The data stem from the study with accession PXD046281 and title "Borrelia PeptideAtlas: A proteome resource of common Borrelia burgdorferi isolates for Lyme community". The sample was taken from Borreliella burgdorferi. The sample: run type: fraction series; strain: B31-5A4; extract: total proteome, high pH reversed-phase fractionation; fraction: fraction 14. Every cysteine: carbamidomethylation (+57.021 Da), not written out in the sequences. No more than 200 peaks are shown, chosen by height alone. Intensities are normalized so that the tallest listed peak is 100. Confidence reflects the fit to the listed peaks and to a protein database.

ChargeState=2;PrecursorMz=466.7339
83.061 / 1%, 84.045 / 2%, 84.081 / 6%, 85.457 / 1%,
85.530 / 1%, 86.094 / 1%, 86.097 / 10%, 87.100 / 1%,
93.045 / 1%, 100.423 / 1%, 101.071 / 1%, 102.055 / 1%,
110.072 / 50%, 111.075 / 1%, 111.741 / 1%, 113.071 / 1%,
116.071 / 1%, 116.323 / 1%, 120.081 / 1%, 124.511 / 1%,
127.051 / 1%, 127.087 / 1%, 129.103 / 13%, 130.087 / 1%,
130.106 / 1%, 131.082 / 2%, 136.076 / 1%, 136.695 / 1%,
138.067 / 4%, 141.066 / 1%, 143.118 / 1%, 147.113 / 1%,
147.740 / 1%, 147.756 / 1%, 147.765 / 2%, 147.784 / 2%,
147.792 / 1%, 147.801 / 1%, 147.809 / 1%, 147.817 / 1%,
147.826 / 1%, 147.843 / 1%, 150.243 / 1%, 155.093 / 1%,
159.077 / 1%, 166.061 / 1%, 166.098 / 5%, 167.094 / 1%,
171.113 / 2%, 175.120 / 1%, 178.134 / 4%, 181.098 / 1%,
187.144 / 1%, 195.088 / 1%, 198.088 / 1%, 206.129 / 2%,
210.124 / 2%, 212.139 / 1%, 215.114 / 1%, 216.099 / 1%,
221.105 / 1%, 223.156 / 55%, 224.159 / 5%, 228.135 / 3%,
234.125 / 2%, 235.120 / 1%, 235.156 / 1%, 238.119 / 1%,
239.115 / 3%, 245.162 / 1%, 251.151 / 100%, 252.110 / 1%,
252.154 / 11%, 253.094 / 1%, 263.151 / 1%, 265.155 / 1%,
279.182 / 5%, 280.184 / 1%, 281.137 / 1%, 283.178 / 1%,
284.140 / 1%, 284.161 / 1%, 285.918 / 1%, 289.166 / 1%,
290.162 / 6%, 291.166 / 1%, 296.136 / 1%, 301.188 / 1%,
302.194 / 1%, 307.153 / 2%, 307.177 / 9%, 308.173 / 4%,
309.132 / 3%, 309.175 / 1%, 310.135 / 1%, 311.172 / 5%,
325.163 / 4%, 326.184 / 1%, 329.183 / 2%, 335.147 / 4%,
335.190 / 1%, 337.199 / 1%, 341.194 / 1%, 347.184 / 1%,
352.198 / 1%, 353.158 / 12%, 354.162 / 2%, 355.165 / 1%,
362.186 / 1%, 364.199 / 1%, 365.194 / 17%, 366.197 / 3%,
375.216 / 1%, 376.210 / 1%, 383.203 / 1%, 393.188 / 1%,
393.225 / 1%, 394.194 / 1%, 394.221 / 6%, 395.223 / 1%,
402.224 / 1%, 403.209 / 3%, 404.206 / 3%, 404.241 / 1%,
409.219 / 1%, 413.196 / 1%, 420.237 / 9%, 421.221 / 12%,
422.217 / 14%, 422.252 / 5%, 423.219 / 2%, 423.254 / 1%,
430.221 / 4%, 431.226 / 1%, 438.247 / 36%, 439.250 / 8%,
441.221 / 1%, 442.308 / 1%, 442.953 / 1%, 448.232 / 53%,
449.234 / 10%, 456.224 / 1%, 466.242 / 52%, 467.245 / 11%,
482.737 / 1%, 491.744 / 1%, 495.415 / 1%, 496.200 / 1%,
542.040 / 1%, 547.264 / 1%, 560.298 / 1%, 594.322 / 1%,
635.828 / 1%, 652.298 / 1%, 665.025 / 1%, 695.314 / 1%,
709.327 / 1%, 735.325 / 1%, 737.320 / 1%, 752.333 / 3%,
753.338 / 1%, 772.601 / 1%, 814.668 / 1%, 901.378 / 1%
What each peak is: 86.097 is L/I immonium, 87.100 is L/I immonium M+1, 110.072 is H immonium, 111.075 is H immonium M+1, 223.156 is a2, 224.159 is a2 M+1, 251.151 is b2, 252.110 is int(HN), 252.154 is b2 M+1, 307.153 is b5^2+, 337.199 is a3, 347.184 is b3-H2O, 365.194 is b3, 366.197 is b3 M+1, 403.209 is y4-H2O, 421.221 is y4, 448.232 is b4-CH4SO, 449.234 is b4-CH4SO M+1
Likeliest peptide: LHNM[+15.9949]TTLS (fairly high, 90%)
Modified residues: oxidation on M4 | Molecular formula: C38H65N11O14S | Calculated monoisotopic mass: 931.4433 Da